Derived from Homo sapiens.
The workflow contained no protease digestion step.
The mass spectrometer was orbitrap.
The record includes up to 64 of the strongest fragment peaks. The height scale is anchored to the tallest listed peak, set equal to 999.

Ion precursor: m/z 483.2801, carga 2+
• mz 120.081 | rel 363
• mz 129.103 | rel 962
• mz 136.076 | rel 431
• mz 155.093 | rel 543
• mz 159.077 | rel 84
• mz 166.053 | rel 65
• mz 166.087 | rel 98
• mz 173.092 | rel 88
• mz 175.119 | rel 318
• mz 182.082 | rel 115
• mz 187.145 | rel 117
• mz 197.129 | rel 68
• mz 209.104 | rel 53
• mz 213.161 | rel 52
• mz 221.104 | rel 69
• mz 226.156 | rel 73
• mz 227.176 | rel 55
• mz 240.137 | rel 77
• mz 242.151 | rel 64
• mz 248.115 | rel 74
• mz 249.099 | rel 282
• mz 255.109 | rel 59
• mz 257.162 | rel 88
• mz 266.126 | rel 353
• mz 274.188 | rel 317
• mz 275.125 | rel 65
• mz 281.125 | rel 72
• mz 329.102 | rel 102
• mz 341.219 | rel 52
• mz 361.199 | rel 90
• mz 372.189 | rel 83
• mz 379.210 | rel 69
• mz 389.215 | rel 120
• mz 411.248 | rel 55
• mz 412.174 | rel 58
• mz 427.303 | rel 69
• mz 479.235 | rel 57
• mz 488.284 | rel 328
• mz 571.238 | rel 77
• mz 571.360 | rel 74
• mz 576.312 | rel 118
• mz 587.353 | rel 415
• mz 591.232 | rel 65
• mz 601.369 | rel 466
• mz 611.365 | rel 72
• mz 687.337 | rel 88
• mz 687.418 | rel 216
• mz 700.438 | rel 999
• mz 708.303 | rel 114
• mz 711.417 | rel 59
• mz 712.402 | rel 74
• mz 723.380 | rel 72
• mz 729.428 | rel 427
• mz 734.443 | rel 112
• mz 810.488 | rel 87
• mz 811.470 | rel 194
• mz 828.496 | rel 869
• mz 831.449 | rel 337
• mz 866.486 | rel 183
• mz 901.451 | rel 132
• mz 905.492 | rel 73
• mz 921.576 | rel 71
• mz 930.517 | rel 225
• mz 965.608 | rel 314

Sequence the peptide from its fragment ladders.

The precursor sits at m/z 483.2801 with charge 2+, so the neutral mass is 964.546 Da.

y series, read from the C-terminus, starting from water plus a proton (19.018):
y2 274.188: +255.170 = a mass that would fit R + V
y3 389.215: +115.027 = D
y4 488.284: +99.069 = V
y5 587.353: +99.069 = V
y6 700.438: +113.085 = L/I
y7 828.496: +128.058 = Q
What remains between the final y ion and the whole peptide (MH+)? 137.06 = H

Take a proton (1.007) as the start and read the b series from the N-terminus:
b2 266.126: +265.119 = a mass that would fit H + Q
b3 379.210: +113.084 = L/I

That gives HQLVVD<gap 255.170>; these steps do not settle the rest. L is written for L/I.

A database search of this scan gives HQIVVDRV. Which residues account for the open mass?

255.170 = RV (calculated 255.170)
Whole peptide: calculated 964.545 Da, measured 964.546.

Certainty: confident
Assigned peaks: [(274.19, "y2"), (389.22, "y3"), (488.28, "y4"), (587.35, "y5"), (700.44, "y6"), (828.50, "y7"), (266.13, "b2"), (379.21, "b3"), (257.16, "y2-17"), (372.19, "y3-17"), (810.49, "y7-18"), (811.47, "y7-17"), (248.12, "b2-18"), (249.10, "b2-17"), (361.20, "b3-18"), (831.45, "b7-17"), (341.22, "QIV internal")]